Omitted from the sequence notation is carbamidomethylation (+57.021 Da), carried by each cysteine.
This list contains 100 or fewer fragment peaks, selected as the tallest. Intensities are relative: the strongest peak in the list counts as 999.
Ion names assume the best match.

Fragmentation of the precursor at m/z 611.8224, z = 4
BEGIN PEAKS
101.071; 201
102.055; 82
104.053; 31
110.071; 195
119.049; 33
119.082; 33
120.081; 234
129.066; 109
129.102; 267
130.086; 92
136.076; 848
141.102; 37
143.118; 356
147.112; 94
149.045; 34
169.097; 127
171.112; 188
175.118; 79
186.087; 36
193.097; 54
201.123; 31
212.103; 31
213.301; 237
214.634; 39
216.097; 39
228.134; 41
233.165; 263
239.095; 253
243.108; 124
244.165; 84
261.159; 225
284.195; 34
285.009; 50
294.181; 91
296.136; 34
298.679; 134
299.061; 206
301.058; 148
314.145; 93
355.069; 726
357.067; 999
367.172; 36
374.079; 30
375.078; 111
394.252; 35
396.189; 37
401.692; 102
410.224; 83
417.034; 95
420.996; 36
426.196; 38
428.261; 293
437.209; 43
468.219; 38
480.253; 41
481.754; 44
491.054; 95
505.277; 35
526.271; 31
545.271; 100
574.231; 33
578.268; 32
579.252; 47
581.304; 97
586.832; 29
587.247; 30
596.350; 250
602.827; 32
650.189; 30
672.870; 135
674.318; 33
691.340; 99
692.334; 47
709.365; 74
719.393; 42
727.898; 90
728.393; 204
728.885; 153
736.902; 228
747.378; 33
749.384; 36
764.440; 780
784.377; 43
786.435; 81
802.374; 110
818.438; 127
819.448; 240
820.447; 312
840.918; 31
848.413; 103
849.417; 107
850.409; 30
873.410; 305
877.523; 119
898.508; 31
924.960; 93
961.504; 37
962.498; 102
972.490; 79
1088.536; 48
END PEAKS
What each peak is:
ion	m/z
y8	764.440
b8	873.410
y4	428.261
y6	596.350
y15(2+)	736.902
y15-NH3(2+)	728.393
immonium Q	101.071
immonium H	110.071
y14(2+)	672.870
y6(2+)	298.679
y9	877.523
b7	802.374
b7(2+)	401.692
b5	545.271
b18(2+)	924.960
y15-H2O(2+)	727.898
immonium E	102.055
y16(2+)	786.435
y1	175.118
b15(2+)	784.377
b8(2+)	437.209
y4(2+)	214.634
int. ASAH	367.172
int. SAH	296.136
b6	674.318
immonium M	104.053
b16(2+)	840.918
int. PTMEQ	587.247
y12(2+)	586.832
Candidates, best first:
1) KSPTMEQAVQTASAHLPAPAPVGR (prob. 99%)
Mods: none
Formula: C105H174N32O33S
Theoretical neutral mass: 2443.2642 Da
Order taken from the database: K1-M5, T11-A12, S13-H15, P17-A18, P19-A20, P21-G23

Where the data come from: In terms of species, the sample is from Mus musculus. The study aims to find brain RNA-binding proteins that prefer m6A-modified RNA. Biotinylated RNA baits from a known m6A site in the Dlg4 (PSD-95) mRNA 3'-UTR, carrying m6A or unmodified A, were used for pulldowns from mouse brain lysate. Enrichment was compared against the A-RNA and no-RNA pulldowns. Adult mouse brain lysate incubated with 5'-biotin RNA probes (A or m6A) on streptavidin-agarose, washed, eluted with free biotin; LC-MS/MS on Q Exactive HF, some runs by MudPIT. Experimental condition: material: brain lysate; extract: RNA pulldown eluate (biotin elution). The proteins had been digested by trypsin. The instrument used was Q Exactive HF.